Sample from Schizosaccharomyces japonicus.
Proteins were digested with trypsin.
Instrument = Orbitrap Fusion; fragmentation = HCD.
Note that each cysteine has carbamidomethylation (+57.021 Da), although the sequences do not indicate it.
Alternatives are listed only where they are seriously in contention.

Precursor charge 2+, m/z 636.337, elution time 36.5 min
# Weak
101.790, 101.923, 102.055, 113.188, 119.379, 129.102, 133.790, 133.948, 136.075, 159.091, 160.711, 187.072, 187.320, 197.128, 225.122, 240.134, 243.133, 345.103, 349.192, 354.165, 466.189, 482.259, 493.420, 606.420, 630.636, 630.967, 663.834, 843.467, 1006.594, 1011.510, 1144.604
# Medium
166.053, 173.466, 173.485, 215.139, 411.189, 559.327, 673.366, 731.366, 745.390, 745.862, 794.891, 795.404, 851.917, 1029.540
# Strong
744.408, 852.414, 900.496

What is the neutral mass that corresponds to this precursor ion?
Neutral mass = 2 × (m/z − 1.00728) = 1270.659 Da.

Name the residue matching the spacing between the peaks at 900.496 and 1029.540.
Delta = 129.044; match: glutamate (E) (residue mass 129.043).

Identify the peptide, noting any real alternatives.
ELEGVANPIMAK - 99%

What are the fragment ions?
y3 +MAK at 349.192; y5 +PI at 559.327; y6 +N at 673.366; y7 +A at 744.408; y8 +V at 843.467; y9 +G at 900.496; y10 +E at 1029.540; b2 +EL at 243.133; y1-H2O at 129.102; b2-H2O at 225.122; b3-H2O at 354.165; b4-H2O at 411.189; a1 at 102.055; a2 at 215.139; internal-EG at 187.072

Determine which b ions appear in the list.
b2.

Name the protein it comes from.
Heat shock protein S (SJAG_04055, B6K5S9), residues 596 to 607; it is shared, with other genes numbering 1.

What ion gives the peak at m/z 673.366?
The identity of the m/z 673.366 peak is y6: the last 6 residues (NPIMAK), charge 1+.

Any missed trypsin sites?
None were missed.